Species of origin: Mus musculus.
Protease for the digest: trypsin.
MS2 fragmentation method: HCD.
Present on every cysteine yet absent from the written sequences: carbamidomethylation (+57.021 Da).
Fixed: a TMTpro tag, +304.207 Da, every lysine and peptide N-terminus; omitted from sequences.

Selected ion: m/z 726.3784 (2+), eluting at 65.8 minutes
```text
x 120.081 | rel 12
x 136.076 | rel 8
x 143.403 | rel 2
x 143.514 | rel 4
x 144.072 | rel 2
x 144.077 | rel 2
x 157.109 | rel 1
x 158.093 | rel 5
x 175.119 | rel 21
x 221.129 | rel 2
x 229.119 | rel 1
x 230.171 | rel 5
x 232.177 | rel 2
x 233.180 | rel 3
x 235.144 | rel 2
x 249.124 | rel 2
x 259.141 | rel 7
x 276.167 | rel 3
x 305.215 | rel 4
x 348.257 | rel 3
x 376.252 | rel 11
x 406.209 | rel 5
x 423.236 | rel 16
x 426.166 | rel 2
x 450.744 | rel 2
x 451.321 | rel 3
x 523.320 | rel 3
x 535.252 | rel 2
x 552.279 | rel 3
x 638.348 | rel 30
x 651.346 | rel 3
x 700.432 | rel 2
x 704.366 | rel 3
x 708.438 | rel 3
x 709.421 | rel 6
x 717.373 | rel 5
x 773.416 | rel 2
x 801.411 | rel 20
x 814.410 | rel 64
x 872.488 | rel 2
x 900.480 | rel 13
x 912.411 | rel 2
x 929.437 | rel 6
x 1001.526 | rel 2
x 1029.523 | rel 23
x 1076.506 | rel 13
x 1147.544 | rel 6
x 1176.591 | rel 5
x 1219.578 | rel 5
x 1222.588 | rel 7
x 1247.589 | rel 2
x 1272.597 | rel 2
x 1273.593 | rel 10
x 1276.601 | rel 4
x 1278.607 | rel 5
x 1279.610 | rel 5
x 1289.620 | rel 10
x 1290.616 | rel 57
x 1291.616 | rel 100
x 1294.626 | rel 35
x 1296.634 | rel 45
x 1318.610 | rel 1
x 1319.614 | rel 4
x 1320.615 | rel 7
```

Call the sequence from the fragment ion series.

The precursor appears at m/z 726.3784 with charge 2+; its neutral mass is 1450.742 Da.

Stepping through the y ions from the C-terminus, beginning from water plus a proton (19.018):
y1 175.119: +156.101 = R
y2 276.167: +101.048 = T
y3 423.236: +147.069 = F
y4 552.279: +129.043 = E
y5 651.346: +99.067 = V
y6 814.410: +163.064 = Y
y7 929.437: +115.027 = D
y8 1076.506: +147.069 = F
The last y ion falls 375.24 short of MH+, which corresponds to A with the terminal +304.21

b ladder, starting at 1.007 for a proton, read from the N-terminus:
b1 376.252: +375.245 = A with the terminal +304.21
b2 523.320: +147.068 = F
b3 638.348: +115.028 = D
b4 801.411: +163.063 = Y
b5 900.480: +99.069 = V
b6 1029.523: +129.043 = E
b7 1176.591: +147.068 = F
Last b ion to MH+ minus water: 257.15 = a gap, perhaps R + T

Matched peptide: AFDYVEFTR. Calculated mass: 1450.742 Da.

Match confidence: 0.99
Peak identities:
- 175.12: y1
- 276.17: y2
- 423.24: y3
- 552.28: y4
- 651.35: y5
- 814.41: y6
- 929.44: y7
- 1076.51: y8
- 376.25: b1
- 523.32: b2
- 638.35: b3
- 801.41: b4
- 900.48: b5
- 1029.52: b6
- 1176.59: b7
- 157.11: y1-H2O
- 158.09: y1-NH3
- 259.14: y2-NH3
- 406.21: y3-NH3
- 535.25: y4-NH3
- 912.41: y7-NH3
- 348.26: a1
- 773.42: a4
- 872.49: a5
- 1001.53: a6
- 717.37: precursor-H2O^2
- 221.13: int. FT-CO
- 229.12: int. VE
- 249.12: int. FT
- 426.17: int. FDY
- 120.08: Imm-F
- 136.08: Imm-Y
- 305.22: cleaved tag